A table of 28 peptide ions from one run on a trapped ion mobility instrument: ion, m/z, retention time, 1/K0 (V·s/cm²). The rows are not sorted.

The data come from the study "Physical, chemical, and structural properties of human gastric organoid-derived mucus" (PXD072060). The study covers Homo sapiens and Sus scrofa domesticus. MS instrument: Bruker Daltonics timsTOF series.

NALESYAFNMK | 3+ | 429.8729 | 37.5 min | 0.718
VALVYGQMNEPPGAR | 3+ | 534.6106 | 32.0 min | 0.812
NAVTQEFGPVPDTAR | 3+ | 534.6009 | 31.7 min | 0.786
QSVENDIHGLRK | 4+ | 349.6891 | 18.8 min | 0.645
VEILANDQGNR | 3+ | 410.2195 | 16.6 min | 0.738
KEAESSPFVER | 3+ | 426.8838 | 15.4 min | 0.704
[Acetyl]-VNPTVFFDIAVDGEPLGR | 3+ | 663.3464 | 75.7 min | 0.909
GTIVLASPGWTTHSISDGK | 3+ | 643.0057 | 40.2 min | 0.820
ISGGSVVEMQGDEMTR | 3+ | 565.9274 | 28.8 min | 0.775
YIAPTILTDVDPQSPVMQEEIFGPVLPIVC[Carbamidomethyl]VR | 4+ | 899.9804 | 78.8 min | 1.036
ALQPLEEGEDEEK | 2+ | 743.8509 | 22.3 min | 0.950
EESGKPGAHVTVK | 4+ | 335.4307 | 8.0 min | 0.699
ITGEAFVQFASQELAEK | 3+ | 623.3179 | 58.8 min | 0.829
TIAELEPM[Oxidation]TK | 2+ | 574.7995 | 21.6 min | 0.828
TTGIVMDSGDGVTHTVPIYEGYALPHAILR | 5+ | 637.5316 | 59.6 min | 0.892
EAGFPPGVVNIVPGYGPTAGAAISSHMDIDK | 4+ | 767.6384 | 59.4 min | 1.005
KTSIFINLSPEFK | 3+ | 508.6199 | 47.6 min | 0.776
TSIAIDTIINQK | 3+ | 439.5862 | 39.3 min | 0.738
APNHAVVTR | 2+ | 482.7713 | 5.2 min | 0.810
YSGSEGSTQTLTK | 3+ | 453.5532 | 12.4 min | 0.747
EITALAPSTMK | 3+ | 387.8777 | 27.3 min | 0.744
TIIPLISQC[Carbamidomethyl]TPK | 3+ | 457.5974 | 41.2 min | 0.772
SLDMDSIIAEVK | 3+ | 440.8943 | 50.3 min | 0.727
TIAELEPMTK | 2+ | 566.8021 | 27.8 min | 0.826
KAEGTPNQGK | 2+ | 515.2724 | 1.7 min | 0.806
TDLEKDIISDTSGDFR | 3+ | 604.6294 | 41.9 min | 0.789
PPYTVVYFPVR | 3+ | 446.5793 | 45.3 min | 0.768
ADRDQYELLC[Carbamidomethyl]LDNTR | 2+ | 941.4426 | 36.1 min | 1.067